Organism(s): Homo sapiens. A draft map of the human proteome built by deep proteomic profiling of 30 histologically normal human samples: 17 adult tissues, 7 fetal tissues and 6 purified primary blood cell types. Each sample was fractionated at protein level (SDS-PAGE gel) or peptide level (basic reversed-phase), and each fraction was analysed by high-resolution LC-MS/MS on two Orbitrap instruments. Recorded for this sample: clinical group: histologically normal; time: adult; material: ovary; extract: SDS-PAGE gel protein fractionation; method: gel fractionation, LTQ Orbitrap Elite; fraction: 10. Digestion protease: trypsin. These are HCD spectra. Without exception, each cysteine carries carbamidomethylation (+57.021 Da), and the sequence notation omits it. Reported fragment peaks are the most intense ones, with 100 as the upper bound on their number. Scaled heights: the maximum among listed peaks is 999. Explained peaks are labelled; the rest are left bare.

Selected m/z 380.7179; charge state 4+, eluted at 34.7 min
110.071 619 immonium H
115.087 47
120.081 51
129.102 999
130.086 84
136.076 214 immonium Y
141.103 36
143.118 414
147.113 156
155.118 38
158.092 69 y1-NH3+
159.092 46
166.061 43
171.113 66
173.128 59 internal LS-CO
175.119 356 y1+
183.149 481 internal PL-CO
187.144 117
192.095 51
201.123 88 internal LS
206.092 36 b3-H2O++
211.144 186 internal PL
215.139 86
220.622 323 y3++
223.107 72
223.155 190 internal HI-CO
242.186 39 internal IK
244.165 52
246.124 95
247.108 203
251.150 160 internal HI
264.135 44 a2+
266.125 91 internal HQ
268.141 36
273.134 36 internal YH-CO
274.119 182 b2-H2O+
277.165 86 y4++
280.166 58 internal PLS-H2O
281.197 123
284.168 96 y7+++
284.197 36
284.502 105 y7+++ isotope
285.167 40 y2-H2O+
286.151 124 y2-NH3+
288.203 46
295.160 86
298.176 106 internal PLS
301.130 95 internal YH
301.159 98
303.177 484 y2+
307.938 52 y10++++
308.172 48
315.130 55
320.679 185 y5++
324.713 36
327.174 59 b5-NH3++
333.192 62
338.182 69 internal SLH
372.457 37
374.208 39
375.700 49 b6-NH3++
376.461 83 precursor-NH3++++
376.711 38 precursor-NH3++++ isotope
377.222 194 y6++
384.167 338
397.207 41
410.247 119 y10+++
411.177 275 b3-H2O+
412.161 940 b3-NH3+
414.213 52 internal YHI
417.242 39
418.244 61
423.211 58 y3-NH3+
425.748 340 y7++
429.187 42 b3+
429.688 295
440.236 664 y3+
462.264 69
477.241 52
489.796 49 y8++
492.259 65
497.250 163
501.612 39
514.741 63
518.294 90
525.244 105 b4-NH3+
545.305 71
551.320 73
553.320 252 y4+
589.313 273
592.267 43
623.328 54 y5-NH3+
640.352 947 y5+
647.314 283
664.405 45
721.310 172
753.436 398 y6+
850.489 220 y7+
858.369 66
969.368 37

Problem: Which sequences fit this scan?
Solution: QYHIKPLSLHQR
Certainty: confident, 99%